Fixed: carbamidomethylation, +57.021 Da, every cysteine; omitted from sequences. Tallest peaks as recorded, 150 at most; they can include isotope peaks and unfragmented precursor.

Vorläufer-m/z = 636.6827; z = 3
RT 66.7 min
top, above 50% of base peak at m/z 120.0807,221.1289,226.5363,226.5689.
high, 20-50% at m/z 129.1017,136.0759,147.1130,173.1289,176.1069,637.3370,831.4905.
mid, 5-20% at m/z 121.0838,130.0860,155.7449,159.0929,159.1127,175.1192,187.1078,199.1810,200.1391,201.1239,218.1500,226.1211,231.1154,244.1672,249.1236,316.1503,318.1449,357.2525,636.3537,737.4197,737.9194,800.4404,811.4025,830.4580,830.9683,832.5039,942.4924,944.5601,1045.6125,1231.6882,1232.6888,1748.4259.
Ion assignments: {"147.1130": "y1 +K", "218.1500": "y2 +A", "831.4905": "y8", "944.5601": "y9 +L", "1045.6125": "y10 +T", "1231.6882": "y12 +DA", "737.4197": "y14^2 +EI", "830.4580": "y16^2 +SV", "249.1236": "b2 +FT", "129.1017": "y1-H2O", "130.0860": "y1-NH3", "200.1391": "y2-H2O", "201.1239": "y2-NH3", "231.1154": "b2-H2O", "318.1449": "b3-H2O", "221.1289": "a2", "159.1127": "internal SV-CO", "187.1078": "internal SV", "316.1503": "internal SVE", "120.0807": "F immonium", "121.0838": "F immonium M+1", "737.9194": "y14^2 M+1", "1232.6888": "y12 M+1"}
Proposed peptides: {"FTSVEIDATLGKDSIIAK": 0.90}
Modifications: none; Theoretical neutral mass: 1907.0252 Da; Precursor error: +0.6 ppm; Intensity explained: 54%; Neutral mass: 1907.026 Da

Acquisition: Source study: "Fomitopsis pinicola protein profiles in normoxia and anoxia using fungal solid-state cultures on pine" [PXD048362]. Sample: Fomitopsis pinicola. The proteins were cleaved with trypsin. Instrument used: Orbitrap Exploris 480.